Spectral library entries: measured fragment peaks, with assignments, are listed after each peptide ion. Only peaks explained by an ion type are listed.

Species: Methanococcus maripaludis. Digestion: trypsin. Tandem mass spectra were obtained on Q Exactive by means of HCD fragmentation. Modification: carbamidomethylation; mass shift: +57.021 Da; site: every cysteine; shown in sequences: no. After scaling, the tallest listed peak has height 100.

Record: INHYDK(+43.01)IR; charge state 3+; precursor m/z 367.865
86.097[100] = immonium L/I
110.072[24] = immonium H
112.087[2] = immonium R-NH3
136.076[6] = immonium Y
158.093[4] = y1-NH3
175.119[24] = y1
224.114[5] = NH-CO internal
228.134[2] = b2
252.109[24] = NH internal
273.134[2] = HY-CO internal
288.203[12] = y2
301.129[3] = HY internal
365.193[3] = b3
415.173[2] = NHY internal
429.218[12] = y6-NH3++
437.731[5] = y6++
442.280[6] = y3-NH3
459.303[4] = y3
486.239[14] = y7-NH3++
494.751[5] = y7++
530.201[2] = NHYD internal
557.305[11] = y4-NH3
574.331[5] = y4
643.284[2] = b5
720.368[24] = y5-NH3
737.396[11] = y5
857.427[2] = y6-NH3
Chance of being right: 90%